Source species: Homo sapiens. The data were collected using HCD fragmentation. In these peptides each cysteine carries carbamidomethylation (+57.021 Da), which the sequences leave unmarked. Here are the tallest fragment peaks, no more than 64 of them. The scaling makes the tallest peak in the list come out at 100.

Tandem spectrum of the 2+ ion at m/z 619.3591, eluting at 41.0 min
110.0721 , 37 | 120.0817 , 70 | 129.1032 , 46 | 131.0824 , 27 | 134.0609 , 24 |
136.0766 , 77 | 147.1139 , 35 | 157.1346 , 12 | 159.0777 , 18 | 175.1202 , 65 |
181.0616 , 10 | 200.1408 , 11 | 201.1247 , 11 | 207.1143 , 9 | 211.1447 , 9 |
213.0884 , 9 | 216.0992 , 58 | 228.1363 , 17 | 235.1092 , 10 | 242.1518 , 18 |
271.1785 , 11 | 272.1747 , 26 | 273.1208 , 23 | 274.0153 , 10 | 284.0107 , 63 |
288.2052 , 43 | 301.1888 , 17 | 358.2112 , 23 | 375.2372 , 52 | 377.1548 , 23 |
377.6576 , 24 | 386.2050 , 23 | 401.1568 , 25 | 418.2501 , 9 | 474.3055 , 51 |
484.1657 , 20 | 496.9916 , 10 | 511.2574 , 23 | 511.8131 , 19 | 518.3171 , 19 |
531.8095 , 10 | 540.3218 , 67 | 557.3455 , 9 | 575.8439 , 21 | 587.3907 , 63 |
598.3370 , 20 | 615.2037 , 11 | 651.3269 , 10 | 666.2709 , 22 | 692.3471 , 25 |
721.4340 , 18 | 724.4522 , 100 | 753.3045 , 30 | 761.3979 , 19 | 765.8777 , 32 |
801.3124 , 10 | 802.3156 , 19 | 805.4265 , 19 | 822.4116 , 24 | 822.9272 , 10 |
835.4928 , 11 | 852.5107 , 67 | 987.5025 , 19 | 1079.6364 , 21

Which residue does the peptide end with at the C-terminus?
R (arginine).

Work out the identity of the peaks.
y1 +R = 175.1202, y2 +I = 288.2052, y3 +S = 375.2372, y4 +V = 474.3055, y5 +L = 587.3907, y6 +H = 724.4522, y7 +Q = 852.5107, y9^2+ +GL = 511.8131, y10 +G = 1079.6364, y10^2+ = 540.3218, y11^2+ +A = 575.8439, b2 +SA = 159.0777, b3 +G = 216.0992, b4 +G = 273.1208, b5 +L = 386.2050, b7 +QH = 651.3269, y2-17 = 271.1785, y3-17 = 358.2112, y7-17 = 835.4928, y7-17^2+ = 418.2501, y10-17^2+ = 531.8095, a2 = 131.0824, int. SI = 201.1247, int. GGL = 228.1363, int. LQ = 242.1518, imm(H) = 110.0721

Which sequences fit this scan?
SAGGLQHLVSIR
Estimated confidence: almost certain

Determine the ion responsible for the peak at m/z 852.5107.
The ion y7 gives the peak at m/z 852.5107; it corresponds to the last 7 residues (QHLVSIR), charge 1+.